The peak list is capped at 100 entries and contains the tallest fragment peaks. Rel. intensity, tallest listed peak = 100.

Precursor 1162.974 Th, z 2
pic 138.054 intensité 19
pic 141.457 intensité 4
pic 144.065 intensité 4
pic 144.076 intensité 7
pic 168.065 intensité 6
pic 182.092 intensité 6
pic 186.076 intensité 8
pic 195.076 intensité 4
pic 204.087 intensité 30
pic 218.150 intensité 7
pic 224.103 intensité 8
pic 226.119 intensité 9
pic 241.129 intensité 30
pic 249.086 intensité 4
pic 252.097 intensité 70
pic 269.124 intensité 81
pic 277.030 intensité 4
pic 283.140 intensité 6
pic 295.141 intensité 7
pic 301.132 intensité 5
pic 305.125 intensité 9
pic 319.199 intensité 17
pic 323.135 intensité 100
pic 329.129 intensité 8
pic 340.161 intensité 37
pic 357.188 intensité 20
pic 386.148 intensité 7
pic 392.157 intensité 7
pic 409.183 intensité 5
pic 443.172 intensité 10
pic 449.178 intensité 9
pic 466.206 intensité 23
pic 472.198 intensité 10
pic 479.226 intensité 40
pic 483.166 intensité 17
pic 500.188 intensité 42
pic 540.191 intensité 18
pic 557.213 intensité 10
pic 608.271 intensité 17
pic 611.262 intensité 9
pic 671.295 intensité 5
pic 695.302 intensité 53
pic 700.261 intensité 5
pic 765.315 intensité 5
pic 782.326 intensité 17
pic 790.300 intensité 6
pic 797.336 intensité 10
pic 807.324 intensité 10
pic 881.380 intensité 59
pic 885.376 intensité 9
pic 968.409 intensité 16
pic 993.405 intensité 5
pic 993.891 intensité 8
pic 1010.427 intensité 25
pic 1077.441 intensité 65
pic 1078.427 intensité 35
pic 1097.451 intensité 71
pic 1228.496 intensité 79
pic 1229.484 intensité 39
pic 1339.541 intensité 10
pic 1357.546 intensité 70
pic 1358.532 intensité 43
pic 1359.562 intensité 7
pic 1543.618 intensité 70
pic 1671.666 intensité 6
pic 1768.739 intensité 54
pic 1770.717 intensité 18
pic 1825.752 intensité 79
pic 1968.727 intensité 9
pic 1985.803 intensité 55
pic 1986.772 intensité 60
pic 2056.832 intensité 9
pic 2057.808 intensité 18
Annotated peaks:
218.150 y(2) +AK
319.199 y(3) +T
479.226 y(4) +C(cam)
608.271 y(5) +E
695.302 y(6) +S
881.380 y(7) +W
1010.427 y(8) +E
1357.546 y(11) +EMS
1543.618 y(12) +W
1671.666 y(13) +Q
1768.739 y(14) +P
1825.752 y(15) +G
1985.803 y(16) +C(cam)
993.405 y(16)^2
2056.832 y(17) +A
1077.441 y(18)^2 +P
269.124 b(2) +(cam)-NP
340.161 b(3) +A
500.188 b(4) +C(cam)
557.213 b(5) +G
782.326 b(7) +PQ
968.409 b(8) +W
1097.451 b(9) +E
1228.496 b(10) +M
1339.541 y(11)-18
1968.727 y(16)-17
252.097 b(2)-17
323.135 b(3)-17
483.166 b(4)-17
540.191 b(5)-17
144.076 a(1)
241.129 a(2)
472.198 a(4)
226.119 int. PQ
283.140 int. GPQ
329.129 int. PAC(cam)
386.148 int. PAC(cam)G
443.172 int. C(cam)GPQ
611.262 int. PAC(cam)GPQ
Assignment: (cam)-NPAC(cam)GPQWEMSEWSEC(cam)TAK (0.30)
Measured neutral mass: 2323.933 Da

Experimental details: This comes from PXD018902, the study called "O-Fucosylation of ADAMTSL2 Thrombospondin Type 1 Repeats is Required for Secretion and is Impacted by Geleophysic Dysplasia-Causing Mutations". This sample is of Mus musculus origin. Sample details: strain: HEK293T (expression host); material: purified recombinant ADAMTSL2-Myc-6xHis protein. Peptides were produced with trypsin as the protease. Instrument: Q Exactive; fragmentation: HCD.